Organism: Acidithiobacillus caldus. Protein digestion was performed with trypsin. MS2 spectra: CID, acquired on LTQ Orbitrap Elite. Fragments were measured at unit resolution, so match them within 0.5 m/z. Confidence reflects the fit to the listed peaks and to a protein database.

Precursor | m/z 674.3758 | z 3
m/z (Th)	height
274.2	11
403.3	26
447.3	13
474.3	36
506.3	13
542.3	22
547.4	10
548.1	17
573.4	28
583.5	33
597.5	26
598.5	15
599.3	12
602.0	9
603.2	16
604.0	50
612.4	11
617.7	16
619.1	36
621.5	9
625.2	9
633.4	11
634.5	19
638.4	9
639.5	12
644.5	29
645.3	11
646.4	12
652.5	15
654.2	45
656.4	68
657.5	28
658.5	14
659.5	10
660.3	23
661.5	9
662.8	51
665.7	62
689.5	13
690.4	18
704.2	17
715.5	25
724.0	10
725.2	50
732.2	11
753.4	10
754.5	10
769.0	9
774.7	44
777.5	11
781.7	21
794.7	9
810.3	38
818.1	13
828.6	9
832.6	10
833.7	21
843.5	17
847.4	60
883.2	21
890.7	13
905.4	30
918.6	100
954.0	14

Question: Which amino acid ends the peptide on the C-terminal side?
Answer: Residue: arginine (R).

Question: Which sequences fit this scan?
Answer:
* LVPEWEPTQILAAVAEVR (high, 99%)

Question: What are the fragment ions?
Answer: y2 (274.2), y3 (403.3), y4 (474.3), y5 (573.4), y6 (644.5), y7 (715.5), y8 (828.6), y12++ (634.5), b10++ (597.5), b11++ (654.2), b12++ (689.5), b13++ (725.2), b14++ (774.7), b15++ (810.3), y6 isotope (645.3)

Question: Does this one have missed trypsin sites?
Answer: None present.

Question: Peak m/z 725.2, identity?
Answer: What appears at m/z 725.2 is b13++, namely the first 13 residues (LVPEWEPTQILAA), charge 2+.